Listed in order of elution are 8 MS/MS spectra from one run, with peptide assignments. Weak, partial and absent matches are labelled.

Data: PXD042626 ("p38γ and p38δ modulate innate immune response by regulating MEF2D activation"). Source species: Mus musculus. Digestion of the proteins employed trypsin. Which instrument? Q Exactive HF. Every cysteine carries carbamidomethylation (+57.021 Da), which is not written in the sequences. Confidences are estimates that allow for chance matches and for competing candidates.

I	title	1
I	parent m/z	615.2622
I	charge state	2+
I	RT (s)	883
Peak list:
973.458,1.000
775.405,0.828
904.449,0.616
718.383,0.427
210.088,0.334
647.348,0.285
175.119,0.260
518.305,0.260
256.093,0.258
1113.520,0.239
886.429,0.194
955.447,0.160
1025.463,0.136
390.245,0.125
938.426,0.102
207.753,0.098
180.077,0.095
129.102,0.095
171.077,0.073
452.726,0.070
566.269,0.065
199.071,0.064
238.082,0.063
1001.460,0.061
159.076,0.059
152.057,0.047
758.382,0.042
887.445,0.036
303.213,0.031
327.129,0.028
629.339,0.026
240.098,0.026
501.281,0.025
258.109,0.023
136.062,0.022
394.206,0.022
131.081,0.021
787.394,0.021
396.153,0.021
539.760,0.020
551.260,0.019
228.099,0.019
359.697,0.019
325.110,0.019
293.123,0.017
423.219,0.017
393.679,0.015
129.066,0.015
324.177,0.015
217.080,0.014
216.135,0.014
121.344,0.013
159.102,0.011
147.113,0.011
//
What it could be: {"ASS[Phospho]EGAEQSKR": "98%"}
Protein: Bridging integrator 2 (Bin2, D3Z6Q9)
Peaks accounted for:
129.066: int. GA
131.081: a2
159.076: b2
175.119: y1
216.135: int. SK
228.099: b3-H3PO4
240.098: int. EQ-H2O
258.109: int. EQ
303.213: y2
324.177: y5++
359.697: y6++
390.245: y3
452.726: y8++
501.281: y4-NH3
518.305: y4
566.269: parent-H3PO4++
629.339: y5-H2O
647.348: y5
718.383: y6
758.382: y7-NH3
775.405: y7
904.449: y8

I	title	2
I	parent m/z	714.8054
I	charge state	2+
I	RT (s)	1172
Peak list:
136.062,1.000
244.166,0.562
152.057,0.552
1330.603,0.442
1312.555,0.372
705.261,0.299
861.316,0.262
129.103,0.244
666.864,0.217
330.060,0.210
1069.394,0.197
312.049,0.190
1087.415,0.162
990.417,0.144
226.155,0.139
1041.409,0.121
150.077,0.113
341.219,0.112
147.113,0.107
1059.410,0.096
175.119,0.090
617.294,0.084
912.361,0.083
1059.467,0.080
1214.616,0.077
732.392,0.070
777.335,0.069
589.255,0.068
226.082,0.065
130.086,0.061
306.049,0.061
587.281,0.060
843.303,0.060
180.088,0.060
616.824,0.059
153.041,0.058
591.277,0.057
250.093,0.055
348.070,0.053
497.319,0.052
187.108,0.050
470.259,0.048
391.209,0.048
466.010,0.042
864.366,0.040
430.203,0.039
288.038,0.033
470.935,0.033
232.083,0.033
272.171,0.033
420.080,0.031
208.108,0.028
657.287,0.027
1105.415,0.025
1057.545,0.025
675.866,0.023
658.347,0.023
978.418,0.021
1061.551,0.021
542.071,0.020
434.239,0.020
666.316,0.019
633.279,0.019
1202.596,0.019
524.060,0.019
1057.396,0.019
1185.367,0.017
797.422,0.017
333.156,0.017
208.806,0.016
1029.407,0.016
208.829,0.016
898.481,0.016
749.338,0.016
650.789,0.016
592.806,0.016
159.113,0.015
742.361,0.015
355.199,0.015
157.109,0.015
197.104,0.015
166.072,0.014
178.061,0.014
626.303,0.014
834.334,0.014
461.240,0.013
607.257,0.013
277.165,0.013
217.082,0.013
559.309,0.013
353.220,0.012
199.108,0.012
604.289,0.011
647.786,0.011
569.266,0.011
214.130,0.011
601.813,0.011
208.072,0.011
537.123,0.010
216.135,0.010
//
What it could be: {"RTSEDTSSGS[Phospho]PPK": "90%"}
Protein: Apoptosis inhibitor 5 (Api5, O35841)
Peaks accounted for:
129.103: y1-H2O
130.086: y1-NH3
147.113: y1
226.155: y2-H2O
244.166: y2
341.219: y3
589.255: b5
742.361: y8-H3PO4
749.338: a7
777.335: b7
864.366: b8
990.417: b10-H3PO4

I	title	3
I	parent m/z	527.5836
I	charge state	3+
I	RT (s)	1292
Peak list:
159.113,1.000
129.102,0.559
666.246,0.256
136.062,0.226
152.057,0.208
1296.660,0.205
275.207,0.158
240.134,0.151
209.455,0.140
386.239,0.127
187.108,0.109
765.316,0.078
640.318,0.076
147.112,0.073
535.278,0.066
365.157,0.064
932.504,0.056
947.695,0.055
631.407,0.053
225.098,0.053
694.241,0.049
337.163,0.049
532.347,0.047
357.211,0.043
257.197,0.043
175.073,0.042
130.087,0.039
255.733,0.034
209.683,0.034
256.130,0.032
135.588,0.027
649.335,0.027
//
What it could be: {"SVS[Phospho]ASHEGDVKEKK": "75%", "SVSAS[Phospho]HEGDVKEKK": "20%"}
Positional isomers that this scan does not fully resolve.
Protein: Delta(14)-sterol reductase LBR (Lbr, Q3U9G9)
Peaks accounted for (top candidate):
129.102: y1-H2O
130.087: y1-NH3
147.112: y1
159.113: a2
187.108: b2
225.098: int. SH
256.130: b3-H3PO4
257.197: y2-H2O
275.207: y2
357.211: int. VKE
386.239: y3-H2O
532.347: y4
535.278: y9++
631.407: y5
932.504: y8
1296.660: y12-H3PO4

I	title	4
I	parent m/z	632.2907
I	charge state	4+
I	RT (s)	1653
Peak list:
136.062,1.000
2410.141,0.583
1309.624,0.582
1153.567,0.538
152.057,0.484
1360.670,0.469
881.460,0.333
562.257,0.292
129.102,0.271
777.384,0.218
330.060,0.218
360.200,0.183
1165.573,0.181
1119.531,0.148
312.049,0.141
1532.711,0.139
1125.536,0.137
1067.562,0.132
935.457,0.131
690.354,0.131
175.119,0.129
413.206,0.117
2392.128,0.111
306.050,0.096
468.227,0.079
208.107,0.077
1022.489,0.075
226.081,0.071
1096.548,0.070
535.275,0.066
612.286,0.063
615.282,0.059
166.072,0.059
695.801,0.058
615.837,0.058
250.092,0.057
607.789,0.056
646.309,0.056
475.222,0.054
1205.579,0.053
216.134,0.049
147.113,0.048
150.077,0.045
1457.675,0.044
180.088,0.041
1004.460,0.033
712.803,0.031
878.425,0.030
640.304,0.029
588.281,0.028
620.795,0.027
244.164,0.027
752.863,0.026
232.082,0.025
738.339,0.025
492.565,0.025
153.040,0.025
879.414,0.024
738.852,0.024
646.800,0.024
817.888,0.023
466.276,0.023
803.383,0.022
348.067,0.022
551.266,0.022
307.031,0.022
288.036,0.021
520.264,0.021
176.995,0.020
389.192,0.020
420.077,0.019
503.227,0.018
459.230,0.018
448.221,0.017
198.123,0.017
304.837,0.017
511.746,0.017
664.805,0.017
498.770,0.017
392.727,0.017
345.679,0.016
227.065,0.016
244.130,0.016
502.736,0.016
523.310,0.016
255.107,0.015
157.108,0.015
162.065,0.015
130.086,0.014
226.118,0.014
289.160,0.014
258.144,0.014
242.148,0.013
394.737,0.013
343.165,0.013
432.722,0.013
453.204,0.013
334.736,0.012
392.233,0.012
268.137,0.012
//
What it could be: {"RVQRPEDASGGSS[Phospho]PSGTSKSDANR": "90%", "RVQRPEDASGGS[Phospho]SPSGTSKSDANR": "5%"}
Positional isomers that this scan does not fully resolve.
Protein: Ena/VASP-like protein (Evl, P70429)
Peaks accounted for (top candidate):
157.108: y1-H2O
175.119: y1
289.160: y2
345.679: y6++
360.200: y3
389.192: y7++
432.722: b7-NH3++
459.230: y9-H2O++
468.227: y9++
475.222: y4
502.736: y10-H2O++
503.227: y10-NH3++
511.746: y10++
520.264: b9++
523.310: b4-NH3
551.266: y11-H2O++
562.257: y5
607.789: parent-H3PO4++++
612.286: b12-NH3++
620.795: b12++
690.354: y6
695.801: b13-NH3++
777.384: y7
878.425: y8
881.460: b7
935.457: y9
1004.460: y10-H2O
1022.489: y10
1096.548: b10
1119.531: y11
1153.567: b11
1309.624: b13-H3PO4

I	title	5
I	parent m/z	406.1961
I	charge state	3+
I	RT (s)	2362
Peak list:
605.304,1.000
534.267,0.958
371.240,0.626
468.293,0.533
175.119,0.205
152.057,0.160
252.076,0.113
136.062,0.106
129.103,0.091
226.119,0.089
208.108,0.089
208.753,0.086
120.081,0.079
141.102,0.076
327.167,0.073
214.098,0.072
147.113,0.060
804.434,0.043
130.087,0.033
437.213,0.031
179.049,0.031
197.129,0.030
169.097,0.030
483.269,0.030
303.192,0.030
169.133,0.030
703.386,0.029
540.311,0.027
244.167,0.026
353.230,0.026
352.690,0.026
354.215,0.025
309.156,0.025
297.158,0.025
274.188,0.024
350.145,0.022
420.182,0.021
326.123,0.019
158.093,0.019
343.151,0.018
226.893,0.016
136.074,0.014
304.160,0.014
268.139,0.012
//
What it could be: {"APQTSS[Phospho]PPPVR": "55%", "APQTS[Phospho]SPPPVR": "30%", "APQT[Phospho]SSPPPVR": "10%"}
Positional isomers that this scan does not fully resolve.
Protein: Serine/arginine repetitive matrix protein 1 (Srrm1, Q52KI8)
Peaks accounted for (top candidate):
141.102: a2
158.093: y1-NH3
169.097: b2
175.119: y1
274.188: y2
297.158: b3
309.156: int. PQT-H2O
327.167: int. PQT
353.230: y3-H2O
354.215: y3-NH3
371.240: y3
468.293: y4

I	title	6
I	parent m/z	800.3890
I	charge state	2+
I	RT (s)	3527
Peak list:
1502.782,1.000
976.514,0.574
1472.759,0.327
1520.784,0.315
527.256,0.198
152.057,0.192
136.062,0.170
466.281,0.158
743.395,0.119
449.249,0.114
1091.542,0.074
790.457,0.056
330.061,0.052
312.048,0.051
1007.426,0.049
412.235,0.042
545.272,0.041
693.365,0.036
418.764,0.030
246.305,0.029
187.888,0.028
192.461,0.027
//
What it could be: {"RS[Phospho]SVNGEAGPVPPPR": "45%", "RSS[Phospho]VNGEAGPVPPPR": "45%"}
Positional isomers that this scan does not fully resolve.
Protein: EH domain-binding protein 1-like protein 1 (Ehbp1l1, Q99MS7)
Peaks accounted for (top candidate):
412.235: b4-H3PO4
449.249: y4-NH3
466.281: y4
790.457: y8
976.514: y10

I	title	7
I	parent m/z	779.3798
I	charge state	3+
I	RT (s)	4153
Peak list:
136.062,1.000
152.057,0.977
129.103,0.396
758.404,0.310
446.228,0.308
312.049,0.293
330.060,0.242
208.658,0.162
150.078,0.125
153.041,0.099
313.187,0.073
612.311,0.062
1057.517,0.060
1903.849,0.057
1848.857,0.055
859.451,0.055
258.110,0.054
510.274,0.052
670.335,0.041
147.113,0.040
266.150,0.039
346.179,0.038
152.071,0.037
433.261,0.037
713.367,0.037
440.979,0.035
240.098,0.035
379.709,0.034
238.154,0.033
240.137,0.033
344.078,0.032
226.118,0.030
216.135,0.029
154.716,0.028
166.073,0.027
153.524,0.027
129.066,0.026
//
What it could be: {"EQKPFTPAS[Phospho]PVQSTPSKPSDK": "55%", "EQKPFT[Phospho]PASPVQSTPSKPSDK": "30%", "anything else": "15%"}
Positional isomers that this scan does not fully resolve.
Protein: Calpastatin (Cast, P51125)
Peaks accounted for (top candidate):
129.103: y1-H2O
147.113: y1
240.098: b2-H2O
258.110: b2
313.187: int. PSK
346.179: int. PFT
379.709: y7++
446.228: y4
612.311: b5-H2O
670.335: y13-H3PO4++
713.367: b6-H2O
758.404: y7
859.451: y8
1057.517: y10-NH3

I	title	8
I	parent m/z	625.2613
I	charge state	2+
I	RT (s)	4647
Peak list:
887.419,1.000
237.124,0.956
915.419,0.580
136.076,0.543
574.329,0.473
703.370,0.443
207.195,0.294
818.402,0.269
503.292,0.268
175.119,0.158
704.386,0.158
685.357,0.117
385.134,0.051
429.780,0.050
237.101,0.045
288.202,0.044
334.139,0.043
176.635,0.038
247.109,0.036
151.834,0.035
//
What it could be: {"TYS[Phospho]DEASQLR": "95%"}
Protein: Rab11 family-interacting protein 5 (Rab11fip5, Q8R361)
Peaks accounted for:
136.076: imm(Y)
175.119: y1
237.124: a2
247.109: b2-H2O
288.202: y2
334.139: b3-H3PO4
503.292: y4
574.329: y5
685.357: y6-H2O
703.370: y6
818.402: y7
887.419: y8-H3PO4